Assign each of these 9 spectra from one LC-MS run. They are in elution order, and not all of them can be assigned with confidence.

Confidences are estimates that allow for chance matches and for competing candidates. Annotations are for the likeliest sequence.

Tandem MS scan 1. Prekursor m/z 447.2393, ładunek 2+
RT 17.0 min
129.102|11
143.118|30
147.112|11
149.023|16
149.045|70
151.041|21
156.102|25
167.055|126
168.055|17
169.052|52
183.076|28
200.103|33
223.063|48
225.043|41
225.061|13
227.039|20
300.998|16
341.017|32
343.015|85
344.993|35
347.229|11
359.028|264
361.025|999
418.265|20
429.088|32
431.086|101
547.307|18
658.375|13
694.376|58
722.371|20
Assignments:
- 147.112: y1 +K
- 347.229: y2 +K[Lactyl]
- 418.265: y3 +A
- 547.307: y4 +E
- 694.376: y5 +F
- 200.103: b2 +AQ
- 129.102: y1-H2O
- 183.076: b2-NH3
Matches:
1. AQFEAK[Lactyl]K - 40%
Observed mass: 892.464 Da

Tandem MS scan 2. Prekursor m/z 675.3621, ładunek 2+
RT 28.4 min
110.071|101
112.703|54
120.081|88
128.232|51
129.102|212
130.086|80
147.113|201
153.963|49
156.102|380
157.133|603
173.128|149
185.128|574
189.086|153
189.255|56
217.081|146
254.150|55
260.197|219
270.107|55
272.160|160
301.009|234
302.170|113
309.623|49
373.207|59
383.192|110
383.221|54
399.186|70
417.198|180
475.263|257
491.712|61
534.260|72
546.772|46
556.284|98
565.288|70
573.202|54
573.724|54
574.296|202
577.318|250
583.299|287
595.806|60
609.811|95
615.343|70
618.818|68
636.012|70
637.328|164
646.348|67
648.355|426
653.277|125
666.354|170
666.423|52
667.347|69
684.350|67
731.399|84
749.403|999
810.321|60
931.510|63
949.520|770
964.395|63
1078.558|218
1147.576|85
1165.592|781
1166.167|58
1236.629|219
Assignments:
- 147.113: y1 +K
- 260.197: y2 +L
- 577.318: y5 +TSE
- 648.355: y6 +A
- 749.403: y7 +T
- 949.520: y8 +K[Lactyl]
- 475.263: y8++
- 1078.558: y9 +E
- 1165.592: y10 +S
- 583.299: y10++
- 1236.629: y11 +A
- 618.818: y11++
- 185.128: b2 +LA
- 272.160: b3 +S
- 129.102: y1-H2O
- 130.086: y1-NH3
- 731.399: y7-H2O
- 931.510: y8-H2O
- 1147.576: y10-H2O
- 574.296: y10-H2O++
- 609.811: y11-H2O++
- 254.150: b3-H2O
- 383.192: b4-H2O
- 684.350: b6-H2O
- 157.133: a2
- 666.354: parent-H2O++
- 189.086: internal TS
- 217.081: internal SE
- 302.170: internal K[Lactyl]T
- 373.207: internal K[Lactyl]TA
- 399.186: internal SEK[Lactyl]-H2O
- 417.198: internal SEK[Lactyl]
Matches:
1. LASEK[Lactyl]TATSELK - 90%
Error: +0.8 ppm
Observed mass: 1348.710 Da

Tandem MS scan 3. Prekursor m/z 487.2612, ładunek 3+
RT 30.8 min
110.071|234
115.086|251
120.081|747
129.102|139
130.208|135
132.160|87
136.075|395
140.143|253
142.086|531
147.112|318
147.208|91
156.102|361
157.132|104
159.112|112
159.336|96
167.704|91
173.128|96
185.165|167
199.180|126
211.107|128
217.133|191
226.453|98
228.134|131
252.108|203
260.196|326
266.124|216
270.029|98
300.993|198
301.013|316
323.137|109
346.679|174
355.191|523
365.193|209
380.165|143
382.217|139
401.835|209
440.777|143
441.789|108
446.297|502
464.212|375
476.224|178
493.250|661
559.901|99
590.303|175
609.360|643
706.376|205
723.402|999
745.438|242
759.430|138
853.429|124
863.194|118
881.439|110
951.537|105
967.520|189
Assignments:
- 147.112: y1 +K
- 260.196: y2 +I
- 446.297: y3 +K[Carboxymethyl]
- 609.360: y4 +Y
- 723.402: y5 +N
- 967.520: y7 +PF
- 228.134: b2 +LN
- 365.193: b3 +H
- 493.250: b4 +Q
- 590.303: b5 +P
- 129.102: y1-H2O
- 706.376: y5-NH3
- 211.107: b2-NH3
- 476.224: b4-NH3
- 252.108: internal NH
- 266.124: internal HQ
- 380.165: internal NHQ
- 464.212: internal NYK[Carboxymethyl]
- 110.071: imm. H
- 120.081: imm. F
- 136.075: imm. Y
Matches:
1. LNHQPFNYK[Carboxymethyl]IK - 75%
Observed mass: 1458.762 Da

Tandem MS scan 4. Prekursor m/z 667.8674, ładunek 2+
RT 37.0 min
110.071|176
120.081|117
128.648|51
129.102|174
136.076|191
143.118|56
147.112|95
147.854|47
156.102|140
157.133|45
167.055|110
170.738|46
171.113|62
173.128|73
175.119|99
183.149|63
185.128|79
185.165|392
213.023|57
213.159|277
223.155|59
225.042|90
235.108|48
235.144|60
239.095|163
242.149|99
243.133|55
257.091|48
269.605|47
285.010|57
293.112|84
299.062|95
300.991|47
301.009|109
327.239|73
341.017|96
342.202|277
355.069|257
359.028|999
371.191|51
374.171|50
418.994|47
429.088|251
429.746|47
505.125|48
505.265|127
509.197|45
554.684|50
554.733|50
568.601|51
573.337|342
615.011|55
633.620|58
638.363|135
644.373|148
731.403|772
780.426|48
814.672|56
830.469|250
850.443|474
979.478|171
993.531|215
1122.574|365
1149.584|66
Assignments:
- 175.119: y1 +R
- 573.337: y4 +PTK[Lactyl]
- 644.373: y5 +A
- 731.403: y6 +S
- 830.469: y7 +V
- 993.531: y8 +Y
- 1122.574: y9 +E
- 213.159: b2 +VI
- 342.202: b3 +E
- 505.265: b4 +Y
- 185.165: a2
- 136.076: imm. Y
Matches:
1. VIEYVSAPTK[Lactyl]R - 90%
Error: -2.9 ppm
Observed mass: 1333.720 Da

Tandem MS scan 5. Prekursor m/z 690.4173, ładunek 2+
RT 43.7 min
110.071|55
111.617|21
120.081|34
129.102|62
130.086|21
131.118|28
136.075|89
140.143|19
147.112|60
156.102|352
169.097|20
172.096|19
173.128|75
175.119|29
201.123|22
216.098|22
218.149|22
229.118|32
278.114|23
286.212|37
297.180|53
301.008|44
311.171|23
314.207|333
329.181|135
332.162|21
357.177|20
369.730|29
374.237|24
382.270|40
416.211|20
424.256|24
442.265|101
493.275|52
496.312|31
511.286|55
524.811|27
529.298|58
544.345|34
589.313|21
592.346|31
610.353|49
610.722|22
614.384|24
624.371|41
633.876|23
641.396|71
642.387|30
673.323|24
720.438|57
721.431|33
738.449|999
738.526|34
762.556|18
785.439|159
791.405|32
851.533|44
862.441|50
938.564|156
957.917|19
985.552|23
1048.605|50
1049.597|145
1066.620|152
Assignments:
- 147.112: y1 +K
- 374.237: y3 +QV
- 544.345: y5 +GL
- 641.396: y6 +P
- 738.449: y7 +P
- 369.730: y7++
- 851.533: y8 +L
- 938.564: y9 +S
- 1066.620: y10 +Q
- 633.876: y11++ +K[Lactyl]
- 314.207: b2 +LK[Lactyl]
- 442.265: b3 +Q
- 529.298: b4 +S
- 642.387: b5 +L
- 129.102: y1-H2O
- 130.086: y1-NH3
- 1048.605: y10-H2O
- 1049.597: y10-NH3
- 524.811: y10-H2O++
- 297.180: b2-NH3
- 424.256: b3-H2O
- 511.286: b4-H2O
- 624.371: b5-H2O
- 286.212: a2
- 614.384: a5
- 173.128: internal SL-CO
- 201.123: internal SL
- 216.098: internal QS
- 329.181: internal K[Lactyl]Q
- 416.211: internal K[Lactyl]QS
- 493.275: internal PPGLQ
- 592.346: internal PPGLQV
Matches:
1. LK[Lactyl]QSLPPGLQVK - 90%
Error: +1.2 ppm
Observed mass: 1378.820 Da

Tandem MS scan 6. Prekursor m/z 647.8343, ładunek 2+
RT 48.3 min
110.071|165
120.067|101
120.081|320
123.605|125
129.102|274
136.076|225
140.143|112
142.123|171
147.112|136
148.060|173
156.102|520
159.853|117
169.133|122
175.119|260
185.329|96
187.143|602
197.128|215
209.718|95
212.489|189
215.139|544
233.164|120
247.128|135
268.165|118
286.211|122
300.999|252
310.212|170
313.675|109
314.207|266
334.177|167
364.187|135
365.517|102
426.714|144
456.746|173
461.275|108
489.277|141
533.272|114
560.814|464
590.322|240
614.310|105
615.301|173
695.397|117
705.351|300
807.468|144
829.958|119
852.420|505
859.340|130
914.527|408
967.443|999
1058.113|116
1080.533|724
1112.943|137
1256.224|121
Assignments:
- 175.119: y1 +R
- 489.277: y3 +NK[Lactyl]
- 852.420: y6 +FDT
- 426.714: y6++
- 967.443: y7 +D
- 1080.533: y8 +L
- 215.139: b2 +LT
- 590.322: b5 +LDF
- 705.351: b6 +D
- 197.128: b2-H2O
- 310.212: b3-H2O
- 187.143: a2
- 120.081: imm. F
Matches:
1. LTLDFDTNK[Lactyl]R - 90%
Error: -1.9 ppm
Observed mass: 1293.654 Da

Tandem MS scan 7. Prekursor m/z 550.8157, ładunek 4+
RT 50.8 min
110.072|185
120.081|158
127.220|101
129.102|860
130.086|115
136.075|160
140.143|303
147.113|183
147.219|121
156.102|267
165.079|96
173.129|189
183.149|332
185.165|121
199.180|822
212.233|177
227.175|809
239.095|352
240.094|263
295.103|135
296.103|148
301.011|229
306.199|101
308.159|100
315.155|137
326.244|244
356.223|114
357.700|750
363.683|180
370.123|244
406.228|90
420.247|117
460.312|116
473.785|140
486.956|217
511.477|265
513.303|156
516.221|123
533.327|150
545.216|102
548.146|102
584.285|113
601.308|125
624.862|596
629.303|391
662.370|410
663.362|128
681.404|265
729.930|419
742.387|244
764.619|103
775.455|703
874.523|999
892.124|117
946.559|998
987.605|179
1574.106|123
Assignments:
- 147.113: y1 +K
- 460.312: y3 +K[Lactyl]L
- 946.559: y7
- 473.785: y7++
- 624.862: y10++ +SSK
- 681.404: y11++ +I
- 729.930: y12++ +P
- 486.956: y12+++
- 629.303: b5
- 315.155: b5++
- 742.387: b6 +L
- 129.102: y1-H2O
- 130.086: y1-NH3
- 173.129: a2
- 601.308: a5
- 513.303: internal PISSK
- 516.221: internal SYHQ
- 110.072: imm. H
- 120.081: imm. F
- 136.075: imm. Y
Matches:
1. LSYHQLPISSKPFEIK[Lactyl]LK - 35%
Observed mass: 2199.234 Da

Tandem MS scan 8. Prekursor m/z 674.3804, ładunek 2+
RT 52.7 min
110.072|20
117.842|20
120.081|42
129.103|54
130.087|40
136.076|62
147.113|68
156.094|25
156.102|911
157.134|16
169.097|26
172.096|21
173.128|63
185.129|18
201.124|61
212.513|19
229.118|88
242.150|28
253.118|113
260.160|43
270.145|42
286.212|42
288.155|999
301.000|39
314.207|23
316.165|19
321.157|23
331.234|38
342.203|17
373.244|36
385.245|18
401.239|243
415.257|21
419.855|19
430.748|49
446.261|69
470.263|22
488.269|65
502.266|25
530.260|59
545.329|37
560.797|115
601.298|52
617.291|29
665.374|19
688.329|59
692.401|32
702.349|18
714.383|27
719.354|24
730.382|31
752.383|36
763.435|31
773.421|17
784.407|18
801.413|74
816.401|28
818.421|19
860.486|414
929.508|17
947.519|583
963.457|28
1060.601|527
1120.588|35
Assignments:
- 147.113: y1 +K
- 331.234: y3 +AI
- 446.261: y4 +D
- 545.329: y5 +V
- 692.401: y6 +F
- 763.435: y7 +A
- 860.486: y8 +P
- 430.748: y8++
- 947.519: y9 +S
- 1060.601: y10 +I
- 288.155: b2 +SK[Lactyl]
- 401.239: b3 +I
- 488.269: b4 +S
- 129.103: y1-H2O
- 130.087: y1-NH3
- 314.207: y3-NH3
- 929.508: y9-H2O
- 270.145: b2-H2O
- 470.263: b4-H2O
- 260.160: a2
- 373.244: a3
- 665.374: parent-H2O++
- 157.134: internal AI-CO
- 169.097: internal PA
- 173.128: internal IS-CO
- 185.129: internal AI
- 201.124: internal IS
- 316.165: internal PAF
- 530.260: internal PAFVD
- 601.298: internal PAFVDA
- 120.081: imm. F
Matches:
1. SK[Lactyl]ISPAFVDAIK - 45%
2. SK[Lactyl]LSPAFVDAIK - 40%
The I/L forms fit the peaks equally well.
Observed mass: 1346.746 Da

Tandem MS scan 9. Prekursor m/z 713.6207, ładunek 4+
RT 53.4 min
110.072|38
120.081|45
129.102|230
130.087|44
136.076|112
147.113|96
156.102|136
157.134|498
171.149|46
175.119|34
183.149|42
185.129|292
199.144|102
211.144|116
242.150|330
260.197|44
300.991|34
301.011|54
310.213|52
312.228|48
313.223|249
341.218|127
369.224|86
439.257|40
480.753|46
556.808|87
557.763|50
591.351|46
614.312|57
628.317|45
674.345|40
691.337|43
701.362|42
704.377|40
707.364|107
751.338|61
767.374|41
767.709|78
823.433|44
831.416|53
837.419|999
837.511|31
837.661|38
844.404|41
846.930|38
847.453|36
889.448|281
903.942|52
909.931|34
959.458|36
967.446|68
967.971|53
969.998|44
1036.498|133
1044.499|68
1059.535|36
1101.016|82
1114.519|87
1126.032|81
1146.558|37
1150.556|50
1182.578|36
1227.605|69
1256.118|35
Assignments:
- 147.113: y1 +K
- 260.197: y2 +L
- 591.351: y5 +PAY
- 823.433: y7 +MT
- 480.753: y8++ +H
- 1146.558: y10 +GE
- 903.942: y15++
- 967.971: y16++ +Q
- 1036.498: y17++ +H
- 691.337: y17+++
- 1101.016: y18++ +E
- 1150.556: y19++ +V
- 767.374: y19+++
- 837.419: y21+++ +PL
- 889.448: y23+++ +GV
- 185.129: b2 +AL
- 242.150: b3 +G
- 341.218: b4 +V
- 129.102: y1-H2O
- 130.087: y1-NH3
- 844.404: y14-H2O++
- 959.458: y16-NH3++
- 157.134: a2
- 313.223: a4
- 183.149: internal PL-CO
- 211.144: internal PL
- 310.213: internal VPL
- 439.257: internal PLVE
- 704.377: internal PLVEHQ
- 110.072: imm. H
- 136.076: imm. Y
- 767.709: y19+++ isotope
Matches:
1. ALGVPLVEHQTDLMK[Lactyl]GEHMTPAYLK with an M+1 precursor - 90%
Observed mass: 2850.454 Da (M+1 peak)

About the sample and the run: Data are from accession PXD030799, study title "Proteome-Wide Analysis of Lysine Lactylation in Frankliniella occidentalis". The biological material was derived from Frankliniella sp. BIOUG14947-G11. Enzyme: trypsin. Instrument: Q Exactive HF (fragmentation by HCD).